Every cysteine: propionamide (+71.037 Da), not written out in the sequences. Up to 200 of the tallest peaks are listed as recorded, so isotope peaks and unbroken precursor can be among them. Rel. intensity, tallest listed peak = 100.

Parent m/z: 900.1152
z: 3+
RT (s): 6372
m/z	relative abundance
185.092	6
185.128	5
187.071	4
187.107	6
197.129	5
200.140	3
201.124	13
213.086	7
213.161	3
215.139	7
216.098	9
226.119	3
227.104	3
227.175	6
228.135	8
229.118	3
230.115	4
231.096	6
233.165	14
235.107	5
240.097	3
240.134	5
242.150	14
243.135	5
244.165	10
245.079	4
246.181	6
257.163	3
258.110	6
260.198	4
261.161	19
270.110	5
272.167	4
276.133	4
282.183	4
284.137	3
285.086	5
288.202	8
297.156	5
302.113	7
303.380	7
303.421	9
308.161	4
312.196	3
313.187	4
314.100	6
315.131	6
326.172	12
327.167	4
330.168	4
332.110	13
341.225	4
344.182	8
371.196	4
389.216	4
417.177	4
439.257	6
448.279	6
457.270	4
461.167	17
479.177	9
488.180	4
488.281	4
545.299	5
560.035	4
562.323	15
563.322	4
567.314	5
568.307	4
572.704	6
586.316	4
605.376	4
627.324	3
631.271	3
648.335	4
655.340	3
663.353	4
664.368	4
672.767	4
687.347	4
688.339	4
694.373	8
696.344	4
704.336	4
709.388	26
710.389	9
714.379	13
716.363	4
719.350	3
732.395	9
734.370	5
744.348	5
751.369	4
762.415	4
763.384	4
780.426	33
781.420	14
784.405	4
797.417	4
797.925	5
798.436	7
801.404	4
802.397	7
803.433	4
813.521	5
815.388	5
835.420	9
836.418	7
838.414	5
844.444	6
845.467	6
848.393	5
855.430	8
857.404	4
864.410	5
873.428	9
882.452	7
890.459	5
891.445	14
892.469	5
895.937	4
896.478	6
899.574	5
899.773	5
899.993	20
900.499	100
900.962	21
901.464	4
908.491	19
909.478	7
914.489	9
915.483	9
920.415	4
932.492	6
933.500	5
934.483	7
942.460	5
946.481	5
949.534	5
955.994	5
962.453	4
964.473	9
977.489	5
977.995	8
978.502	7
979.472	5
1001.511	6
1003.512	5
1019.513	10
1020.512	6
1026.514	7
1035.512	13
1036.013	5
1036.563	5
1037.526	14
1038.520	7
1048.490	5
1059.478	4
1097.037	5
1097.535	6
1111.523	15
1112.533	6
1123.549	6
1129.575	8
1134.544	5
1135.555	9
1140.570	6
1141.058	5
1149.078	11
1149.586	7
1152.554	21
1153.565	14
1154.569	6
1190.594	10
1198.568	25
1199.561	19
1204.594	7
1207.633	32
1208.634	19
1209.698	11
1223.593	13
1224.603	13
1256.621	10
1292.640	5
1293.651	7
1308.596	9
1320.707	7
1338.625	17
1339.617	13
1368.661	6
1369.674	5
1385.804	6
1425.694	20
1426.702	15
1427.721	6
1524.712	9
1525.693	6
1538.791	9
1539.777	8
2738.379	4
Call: ETILQFLSLEWDADEQAFNTTVK
P(correct): 0.99
Close rivals: none close
Formula: C122H184N28O41; Monoisotopic mass: 2697.3174 Da; Protein match: eIF-2-alpha kinase GCN2 (EIF2AK4, Q9P2K8); Protein's organism: Homo sapiens
Identified fragments:
| m/z | ion |
|---|---|
| 213.086 | b2-H2O |
| 231.096 | b2 |
| 246.181 | y2 |
| 326.172 | b3-H2O |
| 330.168 | int(SLE) |
| 344.182 | b3 |
| 389.216 | int(LQF) |
| 439.257 | b4-H2O |
| 448.279 | y4 |
| 457.270 | b4 |
| 488.180 | int(WDAD) |
| 545.299 | y5-NH3 |
| 562.323 | y5 |
| 563.322 | y5+i |
| 567.314 | b5-H2O |
| 568.307 | b5-NH3 |
| 709.388 | y6 |
| 710.389 | y6+i |
| 714.379 | b6-H2O |
| 732.395 | b6 |
| 762.415 | y7-H2O |
| 780.426 | y7 |
| 845.467 | b7 |
| 890.459 | y8-H2O |
| 891.445 | y8-NH3 |
| 908.491 | y8 |
| 914.489 | b8-H2O |
| 915.483 | b8-NH3 |
| 932.492 | b8 |
| 933.500 | b8+i |
| 1019.513 | y9-H2O |
| 1020.512 | y9-H2O+i |
| 1037.526 | y9 |
| 1038.520 | y9+i |
| 1048.490 | y18-H2O^2 |
| 1134.544 | y10-H2O |
| 1152.554 | y10 |
| 1153.565 | y10+i |
| 1154.569 | y10+2i |
| 1223.593 | y11 |
| 1224.603 | y11+i |
| 1338.625 | y12 |
| 1524.712 | y13 |

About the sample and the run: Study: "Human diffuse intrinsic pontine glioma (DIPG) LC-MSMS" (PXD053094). The sample derives from Homo sapiens. Whole-cell lysates of DIPG cells immunoprecipitated with anti-Flag affinity gel, eluates run on SDS-PAGE, Coomassie-stained bands excised, in-gel digested and analysed by LC-MS/MS on a Q Exactive HF; database search against human UniProt at 1% FDR. Experimental condition: material: anti-Flag immunoprecipitate from whole-cell lysate; extract: Flag affinity pull-down, SDS-PAGE gel bands. Proteolysis was carried out with trypsin. Fragment spectra were generated by HCD and measured on Q Exactive HF.